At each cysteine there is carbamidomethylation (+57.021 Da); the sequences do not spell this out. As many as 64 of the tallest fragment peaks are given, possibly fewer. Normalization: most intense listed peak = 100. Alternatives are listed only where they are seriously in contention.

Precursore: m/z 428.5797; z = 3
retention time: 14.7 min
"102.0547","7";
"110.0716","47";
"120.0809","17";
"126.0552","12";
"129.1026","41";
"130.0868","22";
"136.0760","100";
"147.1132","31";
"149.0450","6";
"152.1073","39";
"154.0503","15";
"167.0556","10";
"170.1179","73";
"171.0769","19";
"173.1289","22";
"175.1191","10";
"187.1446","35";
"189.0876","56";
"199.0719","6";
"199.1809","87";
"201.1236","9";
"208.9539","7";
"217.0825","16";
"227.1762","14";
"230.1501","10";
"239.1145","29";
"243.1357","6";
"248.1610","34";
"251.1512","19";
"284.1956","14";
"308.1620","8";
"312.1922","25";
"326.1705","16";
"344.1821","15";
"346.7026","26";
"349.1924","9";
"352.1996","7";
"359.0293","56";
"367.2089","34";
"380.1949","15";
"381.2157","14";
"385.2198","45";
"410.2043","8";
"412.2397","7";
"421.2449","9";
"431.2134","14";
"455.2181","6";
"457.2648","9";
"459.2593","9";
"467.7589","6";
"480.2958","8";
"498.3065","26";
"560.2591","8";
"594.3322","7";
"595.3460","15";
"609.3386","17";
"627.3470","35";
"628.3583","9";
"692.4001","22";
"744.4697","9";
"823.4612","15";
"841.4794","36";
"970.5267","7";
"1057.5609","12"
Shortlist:
#1 LLSEK[hydroxyisobutyryl]EIHTK [0.90]
PTMs: hydroxyisobutyrylation on K5
Elemental formula: C57H98N14O19
Monoisotopic mass: 1282.7133 Da
Matched intensity: 43%
Bond coverage: 8 of 9
Source protein: Nucleoprotein TPR (Tpr, F6ZDS4)
Location: 1431-1440
Precursor neutral mass: 1282.717 Da
Marked peaks: 102.0547 [Imm-E], 110.0716 [Imm-H], 129.1026 [y1-H2O], 130.0868 [y1-NH3], 147.1132 [y1], 199.1809 [a2], 227.1762 [b2], 230.1501 [y2-H2O], 248.1610 [y2], 352.1996 [IHT internal], 367.2089 [y3-H2O], 380.1949 [EIH internal], 385.2198 [y3], 412.2397 [y6-H2O^2], 421.2449 [y6^2], 431.2134 [SEK[hydroxyisobutyryl] internal], 457.2648 [K[hydroxyisobutyryl]EI internal], 480.2958 [y4-H2O], 498.3065 [y4], 560.2591 [SEK[hydroxyisobutyryl]E internal], 609.3386 [y5-H2O], 627.3470 [y5], 823.4612 [y6-H2O], 841.4794 [y6], 970.5267 [y7], 1057.5609 [y8]

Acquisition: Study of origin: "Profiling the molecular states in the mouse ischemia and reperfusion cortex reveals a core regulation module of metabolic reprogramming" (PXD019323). Species of origin: Mus musculus. Protease: trypsin. Mass spectrometer Q Exactive Plus, fragmentation HCD.